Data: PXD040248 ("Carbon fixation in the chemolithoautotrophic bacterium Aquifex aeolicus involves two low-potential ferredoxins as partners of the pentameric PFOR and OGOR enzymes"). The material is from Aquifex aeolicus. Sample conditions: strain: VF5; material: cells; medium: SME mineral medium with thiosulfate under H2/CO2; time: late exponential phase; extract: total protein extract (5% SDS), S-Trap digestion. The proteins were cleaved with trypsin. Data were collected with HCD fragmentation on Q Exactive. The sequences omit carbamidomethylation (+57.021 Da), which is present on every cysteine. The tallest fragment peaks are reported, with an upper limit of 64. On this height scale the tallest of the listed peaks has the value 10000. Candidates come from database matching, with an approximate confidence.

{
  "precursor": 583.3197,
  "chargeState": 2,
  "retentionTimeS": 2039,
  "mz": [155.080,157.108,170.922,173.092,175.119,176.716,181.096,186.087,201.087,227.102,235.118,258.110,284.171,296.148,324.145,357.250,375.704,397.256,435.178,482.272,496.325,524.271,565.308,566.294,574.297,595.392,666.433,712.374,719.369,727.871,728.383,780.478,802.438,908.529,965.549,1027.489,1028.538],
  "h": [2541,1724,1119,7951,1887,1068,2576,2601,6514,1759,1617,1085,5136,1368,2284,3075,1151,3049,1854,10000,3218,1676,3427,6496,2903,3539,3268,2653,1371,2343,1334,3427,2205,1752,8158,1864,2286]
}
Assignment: AEGGANAVVLHK [very high]
Molecular formula: C50H84N16O16 | Precursor mass error: -0.2 ppm | Bonds covered: 8 of 11 | Protein: 2-amino-3,7-dideoxy-D-threo-hept-6-ulosonate synthase (aroA', O67506) | Precursor neutral mass: 1164.625 Da | Cleavage: one end was not made by the enzyme
Labelled peaks: a2 173.092, internal AN 186.087, b2 201.087, b3 258.110, y2 284.171, y3 397.256, y4 496.325, y5 595.392, y6 666.433, y7 780.478, y9 908.529, y10 965.549